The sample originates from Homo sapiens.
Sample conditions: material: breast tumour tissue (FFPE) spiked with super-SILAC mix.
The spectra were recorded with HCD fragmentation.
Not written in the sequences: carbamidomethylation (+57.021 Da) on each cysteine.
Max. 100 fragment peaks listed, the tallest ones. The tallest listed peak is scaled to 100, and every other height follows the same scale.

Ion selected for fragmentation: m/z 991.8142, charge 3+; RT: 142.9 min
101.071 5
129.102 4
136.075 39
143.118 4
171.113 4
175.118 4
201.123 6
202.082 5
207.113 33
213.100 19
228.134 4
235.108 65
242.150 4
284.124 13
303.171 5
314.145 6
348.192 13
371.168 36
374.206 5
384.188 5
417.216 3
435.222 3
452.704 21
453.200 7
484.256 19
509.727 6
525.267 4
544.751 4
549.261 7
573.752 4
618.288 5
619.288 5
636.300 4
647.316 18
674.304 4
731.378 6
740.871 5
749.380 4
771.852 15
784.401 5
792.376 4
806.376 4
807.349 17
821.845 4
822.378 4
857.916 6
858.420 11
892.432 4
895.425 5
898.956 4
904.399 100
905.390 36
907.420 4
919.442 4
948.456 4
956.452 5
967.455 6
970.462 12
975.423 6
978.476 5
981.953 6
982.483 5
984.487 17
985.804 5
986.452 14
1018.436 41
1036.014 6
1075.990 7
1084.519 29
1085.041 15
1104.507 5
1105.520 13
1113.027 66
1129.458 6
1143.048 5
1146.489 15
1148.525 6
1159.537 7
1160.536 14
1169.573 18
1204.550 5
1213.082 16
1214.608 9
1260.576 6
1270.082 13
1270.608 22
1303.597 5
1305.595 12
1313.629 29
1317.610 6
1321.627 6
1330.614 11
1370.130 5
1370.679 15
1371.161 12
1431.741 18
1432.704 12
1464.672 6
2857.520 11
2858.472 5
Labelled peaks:
m/z 101.071: imm Q
m/z 136.075: imm Y
m/z 143.118: int. IG-CO
m/z 171.113: int. IG
m/z 201.123: int. LS
m/z 202.082: int. SN
m/z 207.113: a2
m/z 213.100: y2
m/z 235.108: b2
m/z 242.150: int. LQ
m/z 284.124: int. PDA
m/z 314.145: y3
m/z 348.192: b3
m/z 371.168: y4
m/z 417.216: b4-H2O
m/z 435.222: b4
m/z 452.704: y8²⁺
m/z 484.256: y5
m/z 509.727: y9²⁺
m/z 525.267: int. PDALQ
m/z 549.261: b5
m/z 573.752: y10²⁺
m/z 618.288: b6-H2O
m/z 636.300: b6
m/z 647.316: y6
m/z 731.378: b7-H2O
m/z 749.380: b7
m/z 771.852: y14²⁺
m/z 806.376: y15-H2O²⁺
m/z 807.349: y7
m/z 857.916: b17²⁺
m/z 858.420: b17²⁺+i
m/z 904.399: y8
m/z 978.476: b19²⁺
m/z 985.804: p-H2O³⁺
m/z 986.452: y18²⁺
m/z 1018.436: y9
m/z 1075.990: y20-NH3²⁺
m/z 1084.519: y20²⁺
m/z 1104.507: y21-NH3²⁺
m/z 1113.027: y21²⁺
m/z 1129.458: y10-NH3
m/z 1146.489: y10
m/z 1169.573: y22²⁺
m/z 1204.550: y23-NH3²⁺
m/z 1213.082: y23²⁺
m/z 1270.082: y24²⁺
m/z 1313.629: y25²⁺
m/z 1321.627: b25-H2O²⁺
m/z 1330.614: y12
m/z 1431.741: b14
Candidate peptides:
1. YALSNSIGPVREGSPDALQNPCYIGTHG [firm, 99%]
Modified residues: only the fixed ones
Elemental formula: C128H197N37O43S
Monoisotopic mass: 2972.4087 Da
Error: +4.1 ppm
Matched intensity: 68%
Bond coverage: 20 of 27
Order taken from the database: Y1-A2, P9-V10, R11-S14, P15-D16, H27-G28